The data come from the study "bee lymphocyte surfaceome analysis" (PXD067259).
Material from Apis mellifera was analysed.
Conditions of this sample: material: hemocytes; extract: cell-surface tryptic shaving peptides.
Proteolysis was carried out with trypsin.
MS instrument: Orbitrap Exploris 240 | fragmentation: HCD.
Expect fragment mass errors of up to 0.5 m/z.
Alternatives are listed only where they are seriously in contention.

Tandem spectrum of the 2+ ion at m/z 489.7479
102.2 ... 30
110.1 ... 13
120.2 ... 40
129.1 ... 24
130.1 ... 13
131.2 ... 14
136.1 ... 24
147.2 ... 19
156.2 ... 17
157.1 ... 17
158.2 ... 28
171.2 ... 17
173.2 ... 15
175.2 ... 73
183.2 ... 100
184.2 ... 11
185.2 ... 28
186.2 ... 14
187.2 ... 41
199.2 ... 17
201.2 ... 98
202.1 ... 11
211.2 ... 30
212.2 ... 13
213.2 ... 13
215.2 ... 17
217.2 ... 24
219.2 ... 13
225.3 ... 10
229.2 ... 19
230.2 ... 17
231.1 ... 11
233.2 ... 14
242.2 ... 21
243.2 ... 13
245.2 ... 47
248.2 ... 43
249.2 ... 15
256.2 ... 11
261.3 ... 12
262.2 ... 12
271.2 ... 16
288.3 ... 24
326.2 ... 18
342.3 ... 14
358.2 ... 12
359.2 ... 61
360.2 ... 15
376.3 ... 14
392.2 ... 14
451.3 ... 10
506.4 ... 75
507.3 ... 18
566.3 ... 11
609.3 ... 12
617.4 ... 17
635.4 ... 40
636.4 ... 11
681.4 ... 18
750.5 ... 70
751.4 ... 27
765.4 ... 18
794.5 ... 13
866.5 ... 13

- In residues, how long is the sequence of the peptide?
  8 residues.

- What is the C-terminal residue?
  It is arginine (R).

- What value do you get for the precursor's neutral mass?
  Take the m/z, subtract 1.00728, multiply what remains by 2, and you get 977.481 Da.

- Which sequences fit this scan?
  EVDEFALR (confident)

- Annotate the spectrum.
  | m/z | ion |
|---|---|
| 201.2 | a2+ |
| 506.4 | y4+ |
| 175.2 | y1+ |
| 750.5 | y6+ |
| 359.2 | y3+ |
| 120.2 | imm F |
| 635.4 | y5+ |
| 102.2 | a1+ |
| 211.2 | b2-H2O+ |
| 158.2 | y1-NH3+ |
| 751.4 | y6+ isotope |
| 288.3 | y2+ |
| 229.2 | b2+ |
| 326.2 | b3-H2O+ |
| 507.3 | y4+ isotope |
| 617.4 | y5-H2O+ |
| 271.2 | y2-NH3+ |
| 360.2 | y3+ isotope |
| 342.3 | y3-NH3+ |
| 636.4 | y5+ isotope |

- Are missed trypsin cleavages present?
  No missed cleavages.

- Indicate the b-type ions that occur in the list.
  b2.

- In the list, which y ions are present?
  y1, y2, y3, y4, y5 and y6.

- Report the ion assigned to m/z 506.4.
  Ion y4+ is the peak at m/z 506.4: the last 4 residues (FALR), charge 1+.